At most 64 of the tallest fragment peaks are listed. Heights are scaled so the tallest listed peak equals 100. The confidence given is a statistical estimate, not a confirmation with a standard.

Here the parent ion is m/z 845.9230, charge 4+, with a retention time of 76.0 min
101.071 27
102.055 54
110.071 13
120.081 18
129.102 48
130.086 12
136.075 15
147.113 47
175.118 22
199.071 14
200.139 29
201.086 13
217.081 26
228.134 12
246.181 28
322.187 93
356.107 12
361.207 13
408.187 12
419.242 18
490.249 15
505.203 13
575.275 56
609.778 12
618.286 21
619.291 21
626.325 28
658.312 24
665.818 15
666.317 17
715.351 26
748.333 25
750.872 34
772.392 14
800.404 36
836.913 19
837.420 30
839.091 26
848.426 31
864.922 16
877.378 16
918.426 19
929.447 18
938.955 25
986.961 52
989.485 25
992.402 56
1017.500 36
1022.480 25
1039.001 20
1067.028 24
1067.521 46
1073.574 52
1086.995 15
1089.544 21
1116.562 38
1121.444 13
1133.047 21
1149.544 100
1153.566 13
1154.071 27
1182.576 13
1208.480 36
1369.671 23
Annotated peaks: imm Q (101.07) | imm E (102.06) | y1-H2O (129.10) | y1-NH3 (130.09) | y1 (147.11) | y2 (246.18) | y10++ (575.28) | b17+++ (626.33) | b8 (918.43) | b17++ (938.96) | y17-NH3++ (986.96) | b9 (1017.50) | y18++ (1039.00) | b19++ (1067.03) | b19++ isotope (1067.52) | y19++ (1089.54) | b10 (1116.56) | y20++ (1133.05) | y10 (1149.54) | y21++ (1182.58)
Proposed sequence: KNLLSDC(cam)SVVSTSLEDKQQVPSEDSMEKVK
Posterior probability: 90%
Mods: carbamidomethylation on C7
Elemental formula: C140H238N38O54S2
Error: +4.2 ppm
Explained intensity: 41%
Backbone bonds with an ion: 10 of 29
Protein: Kinesin-like protein KIF20A (KIF20A, O95235)

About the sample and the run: Species sampled: Homo sapiens. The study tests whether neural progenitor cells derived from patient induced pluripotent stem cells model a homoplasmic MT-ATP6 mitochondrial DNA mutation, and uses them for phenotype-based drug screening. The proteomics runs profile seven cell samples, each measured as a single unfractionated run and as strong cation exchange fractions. The digestion used trypsin. Tandem mass spectra were obtained by HCD.